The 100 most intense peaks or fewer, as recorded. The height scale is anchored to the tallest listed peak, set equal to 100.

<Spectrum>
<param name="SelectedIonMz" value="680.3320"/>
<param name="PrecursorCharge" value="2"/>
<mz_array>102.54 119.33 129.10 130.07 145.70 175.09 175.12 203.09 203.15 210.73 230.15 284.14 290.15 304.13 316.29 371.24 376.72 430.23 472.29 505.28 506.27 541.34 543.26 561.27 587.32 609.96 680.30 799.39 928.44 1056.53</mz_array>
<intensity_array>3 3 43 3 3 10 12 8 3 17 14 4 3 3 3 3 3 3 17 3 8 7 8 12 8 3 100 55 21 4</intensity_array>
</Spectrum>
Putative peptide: MATKEPDDTPVR
Confidence: very strong
Mods: none; Chemical formula: C56H94N16O21S; Precursor mass error: -0.4 ppm; Protein: DEAD-box ATP-dependent RNA helicase CshA (cshA, P96614); Residues: 422-433; Neutral mass: 1358.649 Da; Order not fixed by the main ion series: M1-A2, P6-D7, P10-V11
Matched peaks:
* 175.12 = y1
* 371.24 = y3
* 472.29 = y4
* 587.32 = y5
* 799.39 = y7
* 928.44 = y8
* 1056.53 = y9
* 203.09 = b2
* 304.13 = b3
* 561.27 = b5
* 543.26 = b5-H2O
* 175.09 = a2
* 230.15 = internal TK

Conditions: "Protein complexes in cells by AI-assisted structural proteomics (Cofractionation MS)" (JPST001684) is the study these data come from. Source species: Bacillus subtilis subsp. subtilis str. 168. Sample conditions: strain: 168. Digestion: trypsin. Note that the instrument was Q Exactive.